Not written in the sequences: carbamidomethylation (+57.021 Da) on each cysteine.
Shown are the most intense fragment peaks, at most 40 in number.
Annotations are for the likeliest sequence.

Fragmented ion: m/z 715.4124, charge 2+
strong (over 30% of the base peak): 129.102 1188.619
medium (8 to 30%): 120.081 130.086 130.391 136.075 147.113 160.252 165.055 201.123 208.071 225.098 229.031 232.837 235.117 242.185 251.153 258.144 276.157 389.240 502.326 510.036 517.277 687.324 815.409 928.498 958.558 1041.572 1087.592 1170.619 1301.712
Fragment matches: 129.102 y1-18 | 130.086 y1-17 | 147.113 y1 | 242.185 b2 | 258.144 y2-18 | 276.157 y2 | 389.240 y3 | 502.326 y4 | 815.409 b7 | 928.498 b8 | 958.558 y8 | 1041.572 b9 | 1087.592 y9 | 1170.619 y10-18 | 1188.619 y10 | 1301.712 y11
Rank 1: KLTEDDLILLEK
Probability correct: 99%
Alternatives: none
Elemental formula: C64H112N14O22; Calculated mass: 1428.8076 Da; Mass error: +1.9 ppm; Intensity explained: 64%; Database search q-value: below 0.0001; Measured neutral mass: 1428.810 Da; Residues whose order the peaks leave open: D5-L7

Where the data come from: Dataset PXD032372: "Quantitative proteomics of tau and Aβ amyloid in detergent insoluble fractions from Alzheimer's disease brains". organism=Homo sapiens. Sample details: material: frontal cortex; clinical group: Alzheimer's disease. Protease for the digest: trypsin. Measured on Orbitrap Eclipse (HCD).